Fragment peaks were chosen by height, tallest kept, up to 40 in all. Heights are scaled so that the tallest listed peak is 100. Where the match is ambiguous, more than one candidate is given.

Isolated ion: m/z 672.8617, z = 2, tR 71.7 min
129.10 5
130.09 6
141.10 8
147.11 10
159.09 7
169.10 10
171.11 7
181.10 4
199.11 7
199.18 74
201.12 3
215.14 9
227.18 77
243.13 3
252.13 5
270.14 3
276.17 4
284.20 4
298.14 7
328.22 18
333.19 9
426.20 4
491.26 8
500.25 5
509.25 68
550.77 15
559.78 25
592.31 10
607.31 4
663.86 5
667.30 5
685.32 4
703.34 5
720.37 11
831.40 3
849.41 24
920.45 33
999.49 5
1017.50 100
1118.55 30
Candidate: LLTPAEQTGTWK - confident, 99%
Monoisotopic mass: 1343.7085 Da | Matched intensity: 96% | Cleavages seen: 9 of 11 | Taxon: Homo sapiens | Precursor neutral mass: 1343.709 Da | Order not shown by the fragments: G9-T10
Explained peaks:
ion	m/z
y1-H2O	129.10
y1-NH3	130.09
internal PA-CO	141.10
y1	147.11
imm. W	159.09
internal PA	169.10
internal TP-CO	171.11
internal TP-H2O	181.10
internal TP	199.11
a2	199.18
internal LT	215.14
b2	227.18
internal TPA-H2O	252.13
internal TPA	270.14
internal PAE	298.14
b3	328.22
y2	333.19
internal PAEQ	426.20
y4	491.26
y9-H2O++	500.25
y9++	509.25
y10-H2O++	550.77
y10++	559.78
y5	592.31
y11-H2O++	607.31
parent-H2O++	663.86
y6-NH3	703.34
y6	720.37
y7-H2O	831.40
y7	849.41
y8	920.45
y9-H2O	999.49
y9	1017.50
y10	1118.55

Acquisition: The sample comes from Homo sapiens. Conditions of this sample: extract: depleted plasma, basic reversed-phase peptide fraction; fraction: 1. Fragmentation mode: HCD.